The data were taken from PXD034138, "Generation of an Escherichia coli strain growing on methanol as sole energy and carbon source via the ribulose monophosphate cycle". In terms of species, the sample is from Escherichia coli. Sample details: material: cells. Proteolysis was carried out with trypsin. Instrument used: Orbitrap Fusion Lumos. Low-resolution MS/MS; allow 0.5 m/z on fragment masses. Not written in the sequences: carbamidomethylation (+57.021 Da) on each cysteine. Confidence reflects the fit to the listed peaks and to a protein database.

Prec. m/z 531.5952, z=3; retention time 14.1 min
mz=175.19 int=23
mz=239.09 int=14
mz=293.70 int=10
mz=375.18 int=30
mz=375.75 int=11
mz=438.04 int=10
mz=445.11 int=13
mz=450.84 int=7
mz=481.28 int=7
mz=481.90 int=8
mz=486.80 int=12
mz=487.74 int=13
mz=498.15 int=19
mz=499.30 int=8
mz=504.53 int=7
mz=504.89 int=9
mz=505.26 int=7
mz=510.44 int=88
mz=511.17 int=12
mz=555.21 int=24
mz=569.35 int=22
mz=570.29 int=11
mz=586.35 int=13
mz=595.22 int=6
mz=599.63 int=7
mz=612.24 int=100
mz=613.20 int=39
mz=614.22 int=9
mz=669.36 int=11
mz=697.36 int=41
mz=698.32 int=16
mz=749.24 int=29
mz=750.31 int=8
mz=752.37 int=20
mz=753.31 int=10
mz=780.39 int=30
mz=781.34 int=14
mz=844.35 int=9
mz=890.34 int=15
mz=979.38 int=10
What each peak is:
ion	m/z
y6	612.24
b6	697.36
y6 isotope	613.20
y7^2+	375.18
y7	749.24
y5	555.21
y1	175.19
b5	569.35
y4	498.15
b6 isotope	698.32
b2-NH3	239.09
b9-NH3^2+ or b9-H2O^2+	511.17
y12^2+ or a6	669.36
b5 isotope	570.29
b7	844.35
y7 isotope	750.31
y4 isotope	499.30
b4-NH3	481.28
y6-NH3	595.22
Assignment: VRIEAQM[Oxidation]HGGGHER
Probability: 99%
Monoisotopic mass: 1591.7638 Da; Mass error: +0.0 ppm; Intensity explained: 57%; Backbone bonds with an ion: 7 of 13; Taxon: Escherichia coli